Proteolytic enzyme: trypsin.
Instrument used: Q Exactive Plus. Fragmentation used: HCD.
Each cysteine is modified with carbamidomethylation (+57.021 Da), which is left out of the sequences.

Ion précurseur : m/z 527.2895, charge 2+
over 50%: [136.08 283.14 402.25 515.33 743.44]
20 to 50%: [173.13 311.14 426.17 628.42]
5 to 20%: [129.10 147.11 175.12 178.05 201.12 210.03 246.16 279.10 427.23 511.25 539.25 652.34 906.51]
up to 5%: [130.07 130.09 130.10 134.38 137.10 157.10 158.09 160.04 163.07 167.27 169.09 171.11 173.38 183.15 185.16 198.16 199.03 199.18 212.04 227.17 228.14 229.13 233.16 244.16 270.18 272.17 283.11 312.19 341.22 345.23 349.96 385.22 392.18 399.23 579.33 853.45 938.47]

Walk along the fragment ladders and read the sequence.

The precursor, m/z 527.2895 with charge state 2+, has neutral mass 1052.564 Da.

y ladder (C-terminus first), start = water + proton (19.018):
y1 175.12: +156.10 = R
y2 246.16: +71.04 = A
y3 345.23: +99.07 = V
y4 402.25: +57.02 = G
y5 515.33: +113.08 = L/I
y6 628.42: +113.09 = L/I
y7 743.44: +115.02 = D
y8 906.51: +163.07 = Y
Remaining mass between the last y ion and MH+: 147.06 = F

b series, read from the N-terminus, starting from a proton (1.007):
b2 311.14: +310.13 = a mass that would fit F + Y
b3 426.17: +115.03 = D
b4 539.25: +113.08 = L/I
b5 652.34: +113.09 = L/I

So the match is FYDILGVAR, and its mass works out to 1052.565 Da. The steps do not tell L from I, so the letters chosen there are not shown by the ladders.

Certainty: near certain
Fragment matches: y7 (743.44) | a2 (283.14) | Y immonium (136.08) | y4 (402.25) | y5 (515.33) | b3 (426.17) | y6 (628.42) | b2 (311.14) | y1 (175.12) | y8 (906.51) | int(GV-CO) (129.10) | b4 (539.25) | a4 (511.25) | y2 (246.16) | int(YD) (279.10) | b5 (652.34) | y1-NH3 (158.09) | int(IL-CO) (199.18) | y3 (345.23) | int(LGV) (270.18) | int(LG) (171.11) | y2-NH3 (229.13) | int(LGVA) (341.22) | y4-NH3 (385.22) | int(DILG) (399.23) | int(GVA) (228.14) | int(IL) (227.17) | int(GV) (157.10)